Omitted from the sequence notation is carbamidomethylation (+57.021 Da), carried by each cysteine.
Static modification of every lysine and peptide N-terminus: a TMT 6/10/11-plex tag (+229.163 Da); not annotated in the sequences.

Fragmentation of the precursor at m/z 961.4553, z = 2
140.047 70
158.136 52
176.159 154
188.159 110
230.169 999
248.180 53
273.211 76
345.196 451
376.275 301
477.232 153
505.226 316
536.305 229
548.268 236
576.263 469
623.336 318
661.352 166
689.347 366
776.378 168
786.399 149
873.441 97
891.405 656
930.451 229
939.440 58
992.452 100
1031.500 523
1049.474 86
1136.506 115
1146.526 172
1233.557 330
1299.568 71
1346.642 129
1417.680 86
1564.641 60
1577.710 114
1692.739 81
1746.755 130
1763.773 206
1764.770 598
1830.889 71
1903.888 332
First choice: DCALSDTGSYSCK (confident)
Modifications: only the fixed ones; Formula: C73[13C]8H130N18[15N]2O29S2; Monoisotopic mass: 1920.8963 Da; Precursor error: -0.1 ppm; Intensity explained: 76%; Protein: Ig-like domain-containing protein (NEMVEDRAFT_v1g81070, A7RGM2); Order not shown by the fragments: none
Labelled peaks: 230.169: intact tag, 345.196: b1, 376.275: y1, 477.232: a2, 505.226: b2, 536.305: y2, 548.268: a3, 576.263: b3, 623.336: y3, 661.352: a4, 689.347: b4, 776.378: b5, 786.399: y4, 891.405: b6, 930.451: y6, 992.452: b7, 1031.500: y7, 1049.474: b8, 1136.506: b9, 1146.526: y8, 1233.557: y9, 1299.568: b10, 1346.642: y10, 1417.680: y11, 1577.710: y12

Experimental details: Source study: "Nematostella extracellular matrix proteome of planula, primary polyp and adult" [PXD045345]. Sample source (organism): Nematostella vectensis. Sample conditions: material: decellularized mesoglea (extracellular matrix). Proteins were proteolysed with trypsin. The mass spectrometer was Q Exactive.